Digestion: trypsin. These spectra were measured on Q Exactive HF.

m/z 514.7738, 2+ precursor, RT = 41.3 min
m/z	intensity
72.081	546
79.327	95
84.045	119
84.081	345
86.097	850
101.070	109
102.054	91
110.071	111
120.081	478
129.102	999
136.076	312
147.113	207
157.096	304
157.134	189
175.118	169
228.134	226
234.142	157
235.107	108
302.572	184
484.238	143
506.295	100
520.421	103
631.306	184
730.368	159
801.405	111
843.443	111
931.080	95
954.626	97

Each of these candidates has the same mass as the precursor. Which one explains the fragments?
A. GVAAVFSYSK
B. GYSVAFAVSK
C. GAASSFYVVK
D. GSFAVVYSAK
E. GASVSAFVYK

A

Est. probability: 0.99
Interpreted peaks: 72.081 [V immonium], 84.081 [K-NH3 immonium], 120.081 [F immonium], 129.102 [a2], 136.076 [Y immonium], 147.113 [y1], 157.096 [b2], 228.134 [b3], 234.142 [y2], 235.107 [int. FS], 484.238 [y4], 631.306 [y5], 730.368 [y6], 801.405 [y7]